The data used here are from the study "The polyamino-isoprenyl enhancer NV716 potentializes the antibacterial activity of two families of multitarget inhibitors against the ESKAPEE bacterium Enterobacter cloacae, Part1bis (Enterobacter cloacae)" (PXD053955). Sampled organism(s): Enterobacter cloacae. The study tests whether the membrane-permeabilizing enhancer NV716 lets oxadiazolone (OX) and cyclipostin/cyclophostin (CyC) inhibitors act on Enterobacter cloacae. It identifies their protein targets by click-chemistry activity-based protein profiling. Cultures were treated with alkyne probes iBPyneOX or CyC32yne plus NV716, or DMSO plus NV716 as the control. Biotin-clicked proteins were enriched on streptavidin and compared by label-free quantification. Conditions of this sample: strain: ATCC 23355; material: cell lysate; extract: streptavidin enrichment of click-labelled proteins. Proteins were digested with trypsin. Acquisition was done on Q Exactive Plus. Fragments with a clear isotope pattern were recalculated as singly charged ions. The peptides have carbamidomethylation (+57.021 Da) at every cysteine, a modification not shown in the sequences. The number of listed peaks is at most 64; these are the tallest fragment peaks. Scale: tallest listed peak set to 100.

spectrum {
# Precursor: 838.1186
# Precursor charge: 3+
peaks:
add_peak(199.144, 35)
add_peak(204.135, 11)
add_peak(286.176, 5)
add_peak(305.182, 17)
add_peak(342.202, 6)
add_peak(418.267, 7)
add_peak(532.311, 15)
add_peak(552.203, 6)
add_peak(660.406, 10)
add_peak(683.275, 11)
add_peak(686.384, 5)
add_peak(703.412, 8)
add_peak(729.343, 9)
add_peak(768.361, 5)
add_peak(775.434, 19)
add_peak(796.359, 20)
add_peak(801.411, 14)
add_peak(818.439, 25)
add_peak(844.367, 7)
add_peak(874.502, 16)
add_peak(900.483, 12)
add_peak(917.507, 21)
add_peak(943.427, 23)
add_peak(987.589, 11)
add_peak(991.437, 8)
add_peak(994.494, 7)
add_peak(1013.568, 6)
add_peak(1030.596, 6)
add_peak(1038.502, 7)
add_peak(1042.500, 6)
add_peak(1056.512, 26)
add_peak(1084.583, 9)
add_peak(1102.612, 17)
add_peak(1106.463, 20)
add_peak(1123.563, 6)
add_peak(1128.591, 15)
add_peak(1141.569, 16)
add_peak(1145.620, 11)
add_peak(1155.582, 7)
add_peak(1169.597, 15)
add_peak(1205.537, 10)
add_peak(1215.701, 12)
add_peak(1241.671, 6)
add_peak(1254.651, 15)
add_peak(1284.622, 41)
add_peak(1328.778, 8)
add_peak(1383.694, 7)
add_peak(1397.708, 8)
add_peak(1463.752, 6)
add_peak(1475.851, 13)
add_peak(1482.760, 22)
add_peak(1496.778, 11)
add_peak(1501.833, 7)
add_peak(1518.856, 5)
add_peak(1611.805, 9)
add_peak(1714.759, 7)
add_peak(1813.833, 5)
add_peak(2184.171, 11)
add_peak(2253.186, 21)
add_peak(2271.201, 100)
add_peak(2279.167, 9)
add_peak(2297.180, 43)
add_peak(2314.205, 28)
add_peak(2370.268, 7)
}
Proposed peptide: VVSGGTENHLFLLDLVDK[+43.0058]NLTGK, 90%
PTMs: carbamylation on K18 | Chemical formula: C111H182N30O36 | Monoisotopic mass: 2511.3333 Da | Precursor mass error: +0.3 ppm | Cleavages seen: 14 of 22 | Order not fixed by the main ion series: G4-L10, G22-K23
Peak annotations:
m/z 199.144: b2+
m/z 204.135: y2+
m/z 286.176: b3+
m/z 305.182: y3+
m/z 342.202: int(LLD)
m/z 418.267: y4+
m/z 532.311: y5+
m/z 703.412: y6+
m/z 801.411: y7-NH3+
m/z 818.439: y7+
m/z 900.483: y8-NH3+
m/z 917.507: y8+
m/z 994.494: b10+
m/z 1013.568: y9-NH3+
m/z 1030.596: y9+
m/z 1123.563: b11-H2O+
m/z 1128.591: y10-NH3+
m/z 1141.569: b11+
m/z 1145.620: y10+
m/z 1241.671: y11-NH3+
m/z 1254.651: b12+
m/z 1482.760: b14+
m/z 1501.833: y13-NH3+
m/z 1518.856: y13+
m/z 2297.180: y21-NH3+
m/z 2314.205: y21+